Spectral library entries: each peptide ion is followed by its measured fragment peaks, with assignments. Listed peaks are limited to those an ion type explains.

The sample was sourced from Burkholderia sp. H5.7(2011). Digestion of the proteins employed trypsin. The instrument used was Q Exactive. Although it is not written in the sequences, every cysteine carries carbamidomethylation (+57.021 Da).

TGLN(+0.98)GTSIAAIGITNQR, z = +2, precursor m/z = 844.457
143.118[3] "GL-28 internal"
159.076[9] "b_2"
171.111[3] "GL internal"
175.118[13] "y_1"
272.162[4] "b_3"
274.103[3] "N(+0.98)GT internal"
286.139[3] "GLN(+0.98) internal"
303.176[3] "y_2"
387.188[5] "b_4"
417.219[9] "y_3"
426.201[4] "b_5-18"
444.210[4] "b_5"
518.269[25] "y_4"
527.247[5] "b_6-18"
545.258[4] "b_6"
614.270[4] "b_7-18"
631.347[11] "y_5"
688.373[82] "y_6"
727.366[4] "b_8-18"
798.398[4] "b_9-18"
801.457[39] "y_7"
872.495[50] "y_8"
887.446[3] "b_10"
943.532[100] "y_9"
1056.616[26] "y_10"
1143.653[35] "y_11"
1244.690[15] "y_12"
1301.721[14] "y_13"
1416.750[22] "y_14"
How sure: 99%

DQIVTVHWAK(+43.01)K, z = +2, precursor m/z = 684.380
101.072[5] "imm. Q"
110.072[7] "imm. H"
129.103[17] "y_1-18"
130.087[5] "y_1-17"
147.113[11] "y_1"
173.129[9] "VT-28 internal"
185.166[4] "IV-28 internal"
201.124[5] "VT internal"
213.161[2] "IV internal"
216.098[6] "a_2"
226.082[7] "b_2-18"
227.067[11] "b_2-17"
244.093[100] "b_2"
318.215[3] "y_2"
324.147[3] "HW internal"
338.183[3] "TVH internal"
340.152[3] "b_3-17"
357.177[33] "b_3"
389.252[5] "y_3"
437.251[3] "VTVH internal"
456.246[4] "b_4"
456.760[2] "y_7^2"
506.289[3] "y_8^2"
524.260[2] "TVHW internal"
539.284[6] "b_5-18"
554.316[1] "y_9-17^2"
557.292[3] "b_5"
558.305[4] "y_4-17"
562.831[3] "y_9^2"
575.330[9] "y_4"
638.352[2] "b_6-18"
675.864[7] "precursor-17^2"
695.364[5] "y_5-17"
712.392[9] "y_5"
793.417[5] "b_7"
811.455[4] "y_6"
895.475[8] "y_7-17"
912.509[18] "y_7"
979.499[4] "b_8"
994.552[8] "y_8-17"
1011.571[13] "y_8"
1050.539[3] "b_9"
1107.628[2] "y_9-17"
1124.656[7] "y_9"
How sure: 90%